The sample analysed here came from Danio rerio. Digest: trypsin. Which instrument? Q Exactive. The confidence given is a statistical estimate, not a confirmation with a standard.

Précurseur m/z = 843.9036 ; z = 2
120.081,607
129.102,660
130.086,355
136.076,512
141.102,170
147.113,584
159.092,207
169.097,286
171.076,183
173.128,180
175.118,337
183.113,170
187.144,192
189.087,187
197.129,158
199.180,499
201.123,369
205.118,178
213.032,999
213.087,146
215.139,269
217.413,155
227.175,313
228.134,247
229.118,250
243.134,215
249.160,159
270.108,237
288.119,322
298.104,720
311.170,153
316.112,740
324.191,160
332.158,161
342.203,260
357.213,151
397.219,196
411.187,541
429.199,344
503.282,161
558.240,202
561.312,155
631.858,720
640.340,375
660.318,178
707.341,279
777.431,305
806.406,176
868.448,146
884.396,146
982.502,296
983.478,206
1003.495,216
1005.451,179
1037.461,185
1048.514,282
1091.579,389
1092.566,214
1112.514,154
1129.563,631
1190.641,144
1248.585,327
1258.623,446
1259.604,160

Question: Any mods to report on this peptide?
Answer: Yes. On the peptide: acetylation on the N-terminus.

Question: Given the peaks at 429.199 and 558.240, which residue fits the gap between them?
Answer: The step is 129.041; glutamate (E) has residue mass 129.043 and matches it.

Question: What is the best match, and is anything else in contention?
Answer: [Acetyl]-GDTLEFNDIHQEVK
Certainty: 0.99
Close rivals: none close

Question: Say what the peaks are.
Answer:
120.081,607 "imm(F)"
129.102,660 "y1-H2O"
130.086,355 "y1-NH3"
136.076,512 "n/a"
141.102,170 "n/a"
147.113,584 "y1"
159.092,207 "n/a"
169.097,286 "n/a"
171.076,183 "n/a"
173.128,180 "n/a"
175.118,337 "n/a"
183.113,170 "n/a"
187.144,192 "n/a"
189.087,187 "n/a"
197.129,158 "n/a"
199.180,499 "n/a"
201.123,369 "n/a"
205.118,178 "n/a"
213.032,999 "n/a"
213.087,146 "n/a"
215.139,269 "n/a"
217.413,155 "n/a"
227.175,313 "n/a"
228.134,247 "n/a"
229.118,250 "n/a"
243.134,215 "n/a"
249.160,159 "n/a"
270.108,237 "n/a"
288.119,322 "a3"
298.104,720 "b3-H2O"
311.170,153 "n/a"
316.112,740 "b3"
324.191,160 "n/a"
332.158,161 "n/a"
342.203,260 "n/a"
357.213,151 "y3-H2O"
397.219,196 "n/a"
411.187,541 "b4-H2O"
429.199,344 "b4"
503.282,161 "y4"
558.240,202 "b5"
561.312,155 "n/a"
631.858,720 "n/a"
640.340,375 "y5"
660.318,178 "n/a"
707.341,279 "n/a"
777.431,305 "n/a"
806.406,176 "n/a"
868.448,146 "y7"
884.396,146 "n/a"
982.502,296 "y8"
983.478,206 "n/a"
1003.495,216 "n/a"
1005.451,179 "n/a"
1037.461,185 "n/a"
1048.514,282 "n/a"
1091.579,389 "n/a"
1092.566,214 "n/a"
1112.514,154 "n/a"
1129.563,631 "y9"
1190.641,144 "n/a"
1248.585,327 "n/a"
1258.623,446 "y10"
1259.604,160 "n/a"

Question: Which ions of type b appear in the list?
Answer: b3, b4 and b5.

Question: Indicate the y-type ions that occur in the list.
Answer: y1, y4, y5, y7, y8, y9 and y10.

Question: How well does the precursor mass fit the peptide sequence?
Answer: Calc. m/z 843.9021, error +1.8 ppm.

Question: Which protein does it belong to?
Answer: FACT complex subunit SSRP1 (ssrp1a, F1QEB4), residues 2 to 15.